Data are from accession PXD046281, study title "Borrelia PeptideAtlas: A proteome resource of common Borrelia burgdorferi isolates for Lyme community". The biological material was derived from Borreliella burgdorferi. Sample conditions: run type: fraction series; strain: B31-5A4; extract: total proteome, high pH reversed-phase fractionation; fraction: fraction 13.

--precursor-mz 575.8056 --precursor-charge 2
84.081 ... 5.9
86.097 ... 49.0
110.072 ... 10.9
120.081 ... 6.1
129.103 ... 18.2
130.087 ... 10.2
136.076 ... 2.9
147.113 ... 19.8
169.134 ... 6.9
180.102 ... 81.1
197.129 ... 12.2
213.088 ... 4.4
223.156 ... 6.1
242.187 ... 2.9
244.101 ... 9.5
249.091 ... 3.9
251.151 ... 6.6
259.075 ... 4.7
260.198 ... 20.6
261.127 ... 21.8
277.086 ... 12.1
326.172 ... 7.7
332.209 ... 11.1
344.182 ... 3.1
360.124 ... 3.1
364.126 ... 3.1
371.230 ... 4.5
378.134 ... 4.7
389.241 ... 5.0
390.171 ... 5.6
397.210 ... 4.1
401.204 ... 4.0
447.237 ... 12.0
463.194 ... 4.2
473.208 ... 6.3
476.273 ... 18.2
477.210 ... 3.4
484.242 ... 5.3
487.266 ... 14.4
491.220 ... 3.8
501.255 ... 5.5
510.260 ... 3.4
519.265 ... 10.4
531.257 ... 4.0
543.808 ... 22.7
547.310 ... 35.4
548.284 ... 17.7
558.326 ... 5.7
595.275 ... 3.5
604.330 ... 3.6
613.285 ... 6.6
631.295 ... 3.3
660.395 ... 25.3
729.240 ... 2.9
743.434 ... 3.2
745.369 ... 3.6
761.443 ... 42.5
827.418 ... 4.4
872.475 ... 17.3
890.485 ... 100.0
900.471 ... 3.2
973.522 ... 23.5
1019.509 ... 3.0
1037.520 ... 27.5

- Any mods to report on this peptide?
  Yes, it has oxidation on M2.

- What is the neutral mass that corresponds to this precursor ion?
  With 1.00728 as the proton mass, (m/z − 1.00728) × 2 = 1149.597 Da.

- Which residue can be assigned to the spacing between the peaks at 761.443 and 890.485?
  The peaks are 129.042 apart, matching glutamate (E) with residue mass 129.043.

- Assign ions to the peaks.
    147.113 y(1)
  260.198 y(2)
  389.241 y(3)
  476.273 y(4)
  547.310 y(5)
  660.395 y(6)
  761.443 y(7)
  890.485 y(8)
  1037.520 y(9)
  519.265 y(9)(2+)
  261.127 b(2)
  390.171 b(3)
  491.220 b(4)
  129.103 y(1)-18
  130.087 y(1)-17
  242.187 y(2)-18
  371.230 y(3)-18
  743.434 y(7)-18
  872.475 y(8)-18
  973.522 y(9)-64
  1019.509 y(9)-18
  487.266 y(9)-64(2+)
  510.260 y(9)-18(2+)
  197.129 b(2)-64
  326.172 b(3)-64
  473.208 b(4)-18
  827.418 b(8)-64
  543.808 precursor-64(2+)
  249.091 internal-M(ox)E-28
  259.075 internal-M(ox)E-18
  277.086 internal-M(ox)E
  344.182 internal-ETI
  360.124 internal-M(ox)ET-18
  378.134 internal-M(ox)ET
  401.204 internal-IASE
  84.081 imm K-17
  86.097 imm L/I

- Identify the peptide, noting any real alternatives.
  * IM(ox)ETIASELK (confidence 0.99)